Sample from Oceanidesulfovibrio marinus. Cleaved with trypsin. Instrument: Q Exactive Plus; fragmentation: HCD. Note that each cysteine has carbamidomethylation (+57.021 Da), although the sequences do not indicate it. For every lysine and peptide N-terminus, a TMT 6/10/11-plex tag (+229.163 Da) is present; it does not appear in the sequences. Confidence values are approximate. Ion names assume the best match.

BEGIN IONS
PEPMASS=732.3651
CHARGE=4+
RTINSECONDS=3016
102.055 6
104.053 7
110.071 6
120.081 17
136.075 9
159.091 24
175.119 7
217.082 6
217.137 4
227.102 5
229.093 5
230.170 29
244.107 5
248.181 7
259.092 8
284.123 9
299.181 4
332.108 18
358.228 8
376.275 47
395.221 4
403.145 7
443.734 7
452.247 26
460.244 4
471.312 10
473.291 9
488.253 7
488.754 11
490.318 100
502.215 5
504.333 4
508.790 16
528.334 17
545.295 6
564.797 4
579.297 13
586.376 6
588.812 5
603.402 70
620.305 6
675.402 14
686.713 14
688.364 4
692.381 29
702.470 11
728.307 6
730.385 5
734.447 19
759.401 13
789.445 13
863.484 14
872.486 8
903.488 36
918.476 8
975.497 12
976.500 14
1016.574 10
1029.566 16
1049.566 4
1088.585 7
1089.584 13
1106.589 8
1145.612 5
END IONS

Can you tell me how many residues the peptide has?
Length: 22 residues.

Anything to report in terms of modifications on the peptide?
No, nothing to report.

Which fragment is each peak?
ion	m/z
imm. E	102.055
imm. M	104.053
imm. F	120.081
imm. W	159.091
internal NN	229.093
cleaved tag	230.170
internal GW	244.107
internal EE	259.092
b1	358.228
y1	376.275
b2	471.312
y2-NH3	473.291
y2	490.318
b3	528.334
y3-NH3	586.376
y3	603.402
b4	675.402
y4	734.447
b5	789.445
y5	863.484
b6	903.488
b7	1016.574
y6	1049.566
y7	1106.589
b8	1145.612

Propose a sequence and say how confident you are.
QLGFNNIEEADDGSTGWEMLNK (confidence 99%)
Looks chimeric with: SFDLPEGLSEDAVLNK, 3+, precursor 731.40. Ions: b3 579.297, b4 692.381, y4 702.470, b6 918.476, b7 975.497, b8 1088.585